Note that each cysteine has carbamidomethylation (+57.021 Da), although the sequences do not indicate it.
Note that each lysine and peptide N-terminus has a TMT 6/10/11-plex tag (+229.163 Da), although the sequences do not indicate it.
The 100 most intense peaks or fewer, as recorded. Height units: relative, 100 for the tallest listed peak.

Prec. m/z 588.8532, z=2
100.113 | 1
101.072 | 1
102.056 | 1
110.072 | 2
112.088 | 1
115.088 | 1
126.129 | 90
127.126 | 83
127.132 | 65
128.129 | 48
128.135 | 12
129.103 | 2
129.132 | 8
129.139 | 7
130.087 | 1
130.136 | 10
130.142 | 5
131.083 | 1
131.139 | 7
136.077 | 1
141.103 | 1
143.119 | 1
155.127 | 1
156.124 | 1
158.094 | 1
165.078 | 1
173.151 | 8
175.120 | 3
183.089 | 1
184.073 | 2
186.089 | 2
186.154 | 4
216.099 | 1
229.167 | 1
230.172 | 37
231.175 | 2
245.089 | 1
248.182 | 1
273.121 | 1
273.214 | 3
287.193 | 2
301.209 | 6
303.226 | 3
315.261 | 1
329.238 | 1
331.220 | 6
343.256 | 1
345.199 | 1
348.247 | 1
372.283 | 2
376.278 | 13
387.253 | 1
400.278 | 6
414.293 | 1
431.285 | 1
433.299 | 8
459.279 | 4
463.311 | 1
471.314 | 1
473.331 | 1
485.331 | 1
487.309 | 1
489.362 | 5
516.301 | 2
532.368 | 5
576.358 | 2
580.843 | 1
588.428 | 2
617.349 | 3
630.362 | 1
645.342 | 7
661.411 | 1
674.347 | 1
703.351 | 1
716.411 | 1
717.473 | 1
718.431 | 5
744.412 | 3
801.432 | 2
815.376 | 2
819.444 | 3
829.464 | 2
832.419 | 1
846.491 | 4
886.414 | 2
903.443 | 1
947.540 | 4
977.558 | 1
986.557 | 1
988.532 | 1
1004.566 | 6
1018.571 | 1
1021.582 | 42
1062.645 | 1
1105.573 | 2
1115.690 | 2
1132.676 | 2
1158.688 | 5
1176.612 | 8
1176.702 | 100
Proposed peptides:
- TQGEVGK	confident
Modifications: only the fixed ones
Theoretical neutral mass: 1175.6916 Da
Bonds covered: 6 of 6
Protein match: DctP family TRAP transporter solute-binding subunit (H16_A1328, Q0KC03)
Protein's organism: Cupriavidus necator
Stretches of unproven order: none
Peak annotations:
376.278 → y1
433.299 → y2
532.368 → y3
661.411 → y4
718.431 → y5
846.491 → y6
331.220 → b1
459.279 → b2
516.301 → b3
645.342 → b4
744.412 → b5
801.432 → b6
829.464 → y6-NH3
303.226 → a1
431.285 → a2
617.349 → a4
1176.702 → precursor
101.072 → imm Q
102.056 → imm E
230.172 → tag ion
126.129 → reporter ion
127.126 → reporter ion
127.132 → reporter ion
128.129 → reporter ion
128.135 → reporter ion
129.132 → reporter ion
129.139 → reporter ion
130.136 → reporter ion
130.142 → reporter ion
131.139 → reporter ion
231.175 → tag ion M+1

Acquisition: Taxon: Cupriavidus necator H16. The sample: strain: H16; material: cells. Protease used: trypsin. Acquired on Q Exactive. Processing: isotope clusters collapsed and converted to charge 1; other peaks left as measured.